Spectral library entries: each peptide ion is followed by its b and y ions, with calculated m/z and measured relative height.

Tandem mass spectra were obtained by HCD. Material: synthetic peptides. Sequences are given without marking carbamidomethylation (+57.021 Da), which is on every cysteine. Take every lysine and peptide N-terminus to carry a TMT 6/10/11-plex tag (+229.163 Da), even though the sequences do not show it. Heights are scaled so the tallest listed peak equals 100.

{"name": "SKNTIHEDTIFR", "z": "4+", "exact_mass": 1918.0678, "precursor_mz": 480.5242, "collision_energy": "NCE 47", "peak_list": [[175.119,47.0,"y1"],[317.202,8.0,"b1"],[322.187,22.0,"y2"],[337.734,37.0,"b2(2+)"],[380.569,1.0,"b6(3+)"],[394.755,86.0,"b3(2+)"],[423.584,2.0,"b7(3+)"],[435.271,11.0,"y3"],[445.279,100.0,"b4(2+)"],[459.227,3.0,"y7(2+)"],[461.926,3.0,"b8(3+)"],[501.821,17.0,"b5(2+)"],[536.319,33.0,"y4"],[570.351,2.0,"b6(2+)"],[651.346,14.0,"y5"],[780.389,13.0,"y6"],[788.503,2.0,"b3"],[889.551,2.0,"b4"],[917.448,5.0,"y7"]]}

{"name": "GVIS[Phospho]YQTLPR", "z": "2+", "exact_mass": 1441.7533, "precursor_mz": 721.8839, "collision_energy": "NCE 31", "peak_list": [[175.119,48.0,"y1"],[272.172,86.0,"y2"],[287.192,58.0,"b1"],[385.256,31.0,"y3"],[386.260,100.0,"b2"],[486.303,25.0,"y4"],[499.344,37.0,"b3"],[614.362,14.0,"y5"],[777.425,37.0,"y6"]]}

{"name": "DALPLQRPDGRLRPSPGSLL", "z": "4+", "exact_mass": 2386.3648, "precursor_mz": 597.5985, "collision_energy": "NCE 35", "peak_list": [[132.102,14.0,"y1"],[245.186,5.0,"y2"],[345.197,5.0,"b1"],[416.234,8.0,"b2"],[483.611,3.0,"b11(3+)"],[486.292,3.0,"y5"],[512.311,8.0,"b7(2+)"],[521.305,1.0,"b12(3+)"],[529.318,18.0,"b3"],[550.313,1.0,"y15(3+)"],[560.837,1.0,"b8(2+)"],[573.339,4.0,"b13(3+)"],[576.846,98.0,"y11(2+)"],[618.351,100.0,"b9(2+)"],[620.359,2.0,"y17(3+)"],[681.732,2.0,"y19(3+)"],[682.886,3.0,"y13(2+)"],[686.059,3.0,"b17(3+)"],[715.069,8.0,"b18(3+)"],[739.455,2.0,"b5"],[752.764,5.0,"b19(3+)"],[939.562,1.0,"y9"]]}